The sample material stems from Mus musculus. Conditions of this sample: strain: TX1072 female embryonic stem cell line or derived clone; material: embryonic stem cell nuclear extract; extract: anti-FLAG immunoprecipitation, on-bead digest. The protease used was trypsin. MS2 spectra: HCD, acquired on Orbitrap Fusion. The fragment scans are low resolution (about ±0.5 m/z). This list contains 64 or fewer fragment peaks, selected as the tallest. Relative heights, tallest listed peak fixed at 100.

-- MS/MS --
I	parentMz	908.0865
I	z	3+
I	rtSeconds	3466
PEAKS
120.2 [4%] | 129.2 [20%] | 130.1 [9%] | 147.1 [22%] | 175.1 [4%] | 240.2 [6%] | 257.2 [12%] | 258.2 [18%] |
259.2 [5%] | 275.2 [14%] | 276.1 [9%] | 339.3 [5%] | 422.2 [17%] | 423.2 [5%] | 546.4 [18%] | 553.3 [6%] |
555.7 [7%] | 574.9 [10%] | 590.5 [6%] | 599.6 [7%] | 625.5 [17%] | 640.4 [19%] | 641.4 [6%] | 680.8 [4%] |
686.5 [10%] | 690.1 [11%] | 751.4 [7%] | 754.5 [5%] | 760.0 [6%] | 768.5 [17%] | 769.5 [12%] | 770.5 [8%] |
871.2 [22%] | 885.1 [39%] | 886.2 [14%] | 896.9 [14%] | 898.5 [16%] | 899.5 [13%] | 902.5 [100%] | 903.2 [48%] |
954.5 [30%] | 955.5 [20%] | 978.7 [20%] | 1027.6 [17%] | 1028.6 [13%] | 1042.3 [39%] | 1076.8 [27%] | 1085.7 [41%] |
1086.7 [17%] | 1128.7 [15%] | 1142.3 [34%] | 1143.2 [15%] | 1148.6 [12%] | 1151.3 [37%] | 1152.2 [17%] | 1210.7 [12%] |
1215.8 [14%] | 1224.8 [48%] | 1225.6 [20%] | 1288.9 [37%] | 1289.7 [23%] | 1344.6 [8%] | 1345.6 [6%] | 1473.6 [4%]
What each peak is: 147.1 is y1 +K; 275.2 is y2 +Q; 422.2 is y3 +F; 553.3 is y4 +M; 640.4 is y5 +S; 768.5 is y6 +Q; 954.5 is y7 +W; 546.4 is y8^2 +H; 1148.6 is y9 +G; 574.9 is y9^2; 625.5 is y10^2 +T; 754.5 is y12^2 +EE; 898.5 is b7; 1027.6 is b8 +E; 1128.7 is b9 +T; 1344.6 is b11 +SE; 1473.6 is b12 +E; 885.1 is b15^2 +TGH; 590.5 is b15^3; 1042.3 is b17^2 +WQ; 1085.7 is b18^2 +S; 1151.3 is b19^2 +M; 1224.8 is b20^2 +F; 1288.9 is b21^2 +Q; 129.2 is y1-H2O; 257.2 is y2-H2O; 258.2 is y2-NH3; 680.8 is y11-H2O^2; 1076.8 is b18-H2O^2; 1142.3 is b19-H2O^2; 690.1 is y11^2 or y17^3; 1215.8 is b20-H2O^2 or b10; 902.5 is precursor-H2O^3; 120.2 is immonium F; 423.2 is y3 M+1; 641.4 is y5 M+1; 955.5 is y7 M+1; 1028.6 is b8 M+1; 1345.6 is b11 M+1
Putative peptide: ELQRELEETSEETGHWQSMFQK [firm]
Molecular formula: C116H176N32O42S; Monoisotopic mass: 2721.2341 Da; Precursor error: +1.3 ppm; Bonds covered: 15 of 21; From protein: Cingulin (Cgn, P59242); Residues the ladder does not order: E1-E7